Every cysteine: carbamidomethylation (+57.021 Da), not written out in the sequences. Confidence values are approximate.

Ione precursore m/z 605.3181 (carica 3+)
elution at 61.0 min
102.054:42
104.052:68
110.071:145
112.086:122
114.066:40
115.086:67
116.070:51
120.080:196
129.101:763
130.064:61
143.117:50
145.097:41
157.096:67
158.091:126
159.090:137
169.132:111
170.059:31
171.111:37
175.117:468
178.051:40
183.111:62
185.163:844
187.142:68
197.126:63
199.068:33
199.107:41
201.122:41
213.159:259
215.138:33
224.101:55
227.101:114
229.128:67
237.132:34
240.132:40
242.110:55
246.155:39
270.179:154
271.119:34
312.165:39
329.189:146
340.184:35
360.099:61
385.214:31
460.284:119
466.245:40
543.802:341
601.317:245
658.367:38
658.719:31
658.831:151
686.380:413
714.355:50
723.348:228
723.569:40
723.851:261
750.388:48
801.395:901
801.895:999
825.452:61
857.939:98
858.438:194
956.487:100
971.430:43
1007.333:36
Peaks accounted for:
- 102.054: imm E
- 104.052: imm M
- 112.086: imm R-NH3
- 129.101: GV-CO internal
- 143.117: LG-CO internal
- 157.096: GV internal
- 158.091: y1-NH3
- 171.111: LG internal
- 175.117: y1
- 185.163: a2
- 187.142: IT-CO internal
- 197.126: IT-H2O internal
- 199.107: PE-CO internal
- 213.159: b2
- 215.138: IT internal
- 227.101: PE internal
- 229.128: y2-NH3
- 246.155: y2
- 270.179: b3
- 329.189: y3-H2O
- 340.184: PEI internal
- 360.099: EDD internal
- 460.284: y4
- 543.802: y9^2
- 601.317: y10^2
- 658.831: y11^2
- 686.380: y6
- 723.348: y12^2
- 723.851: y12^2 13C
- 801.395: y14^2
- 801.895: y14^2 13C
- 825.452: y7-NH3
- 857.939: y15^2
- 858.438: y15^2 13C
- 956.487: y8-NH3
Peptide: VLGVEDDLMRPEITAR
Chance of being right: 99%
Modified residues: none
Monoisotopic mass: 1812.9404 Da
Mass error: -4.4 ppm
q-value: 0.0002
Taxon: Streptomyces coelicolor
Neutral mass: 1812.932 Da

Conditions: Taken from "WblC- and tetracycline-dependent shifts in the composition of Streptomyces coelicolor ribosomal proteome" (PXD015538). Source species: Streptomyces coelicolor A3(2). Sample conditions: strain: A3(2); material: 70S ribosome fraction; genotype: wild type; treatment: untreated. Cleaved with trypsin. Measured on Q Exactive (HCD).